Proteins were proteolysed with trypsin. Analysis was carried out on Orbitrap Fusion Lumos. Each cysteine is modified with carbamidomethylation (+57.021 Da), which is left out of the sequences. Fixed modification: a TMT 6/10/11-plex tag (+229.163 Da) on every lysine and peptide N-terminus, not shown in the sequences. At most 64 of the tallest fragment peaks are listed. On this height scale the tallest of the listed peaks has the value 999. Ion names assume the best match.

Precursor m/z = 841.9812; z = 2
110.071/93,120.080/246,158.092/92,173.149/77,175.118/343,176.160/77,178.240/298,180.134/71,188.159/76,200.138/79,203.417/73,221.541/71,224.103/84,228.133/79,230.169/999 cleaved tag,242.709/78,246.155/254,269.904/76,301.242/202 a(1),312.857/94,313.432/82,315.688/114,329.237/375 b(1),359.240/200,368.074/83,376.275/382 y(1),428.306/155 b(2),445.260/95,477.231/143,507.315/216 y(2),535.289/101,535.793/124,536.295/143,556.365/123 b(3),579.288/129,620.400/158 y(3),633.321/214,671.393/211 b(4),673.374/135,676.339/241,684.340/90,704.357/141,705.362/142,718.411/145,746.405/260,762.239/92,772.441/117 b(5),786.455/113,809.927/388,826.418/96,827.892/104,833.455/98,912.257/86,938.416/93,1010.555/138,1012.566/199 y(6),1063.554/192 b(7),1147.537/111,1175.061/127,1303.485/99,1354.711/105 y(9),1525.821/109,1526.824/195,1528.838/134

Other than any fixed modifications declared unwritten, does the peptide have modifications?
No, none to report.

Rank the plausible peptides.
VVQDTYQIMK
Conf.: firm

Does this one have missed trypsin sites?
No, none.